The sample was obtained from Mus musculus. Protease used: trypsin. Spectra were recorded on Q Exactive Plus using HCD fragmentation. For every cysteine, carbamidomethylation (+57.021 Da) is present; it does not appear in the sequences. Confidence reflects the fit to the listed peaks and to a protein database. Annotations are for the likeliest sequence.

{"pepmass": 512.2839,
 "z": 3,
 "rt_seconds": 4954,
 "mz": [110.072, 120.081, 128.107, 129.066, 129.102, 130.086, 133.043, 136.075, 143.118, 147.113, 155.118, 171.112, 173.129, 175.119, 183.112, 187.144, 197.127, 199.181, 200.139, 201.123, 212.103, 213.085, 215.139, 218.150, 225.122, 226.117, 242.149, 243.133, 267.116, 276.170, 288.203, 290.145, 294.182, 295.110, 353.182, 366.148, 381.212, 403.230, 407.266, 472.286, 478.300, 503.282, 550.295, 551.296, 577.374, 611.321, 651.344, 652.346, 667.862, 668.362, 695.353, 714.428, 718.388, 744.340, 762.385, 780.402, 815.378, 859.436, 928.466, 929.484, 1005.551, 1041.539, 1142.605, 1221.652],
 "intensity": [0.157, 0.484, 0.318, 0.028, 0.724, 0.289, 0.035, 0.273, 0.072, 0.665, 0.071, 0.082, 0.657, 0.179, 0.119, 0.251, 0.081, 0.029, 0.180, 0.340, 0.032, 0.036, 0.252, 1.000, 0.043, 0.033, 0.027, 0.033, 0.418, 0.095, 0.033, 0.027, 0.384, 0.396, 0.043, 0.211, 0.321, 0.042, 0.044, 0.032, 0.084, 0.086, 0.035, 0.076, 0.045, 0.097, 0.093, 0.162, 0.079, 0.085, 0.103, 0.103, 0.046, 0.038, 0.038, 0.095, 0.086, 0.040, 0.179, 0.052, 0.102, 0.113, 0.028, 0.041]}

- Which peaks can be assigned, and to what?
  y1 +K 147.113; y2 +F 294.182; y3 +L 407.266; y4 +A 478.300; y5 +V 577.374; y6 +H 714.428; y9 +GPH 1005.551; y9^2 503.282; y11 +SE 1221.652; y11^2 611.321; y12^2 +L 667.862; y13^2 +T 718.388; b2 +VT 201.123; y1-18 129.102; y1-17 130.086; y2-18 276.170; b2-18 183.112; a2 173.129; imm. H 110.072; imm. F 120.081; y12^2 isotope 668.362

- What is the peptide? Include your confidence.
  VTLSEGPHHVALFK (99%)

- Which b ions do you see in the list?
  b2.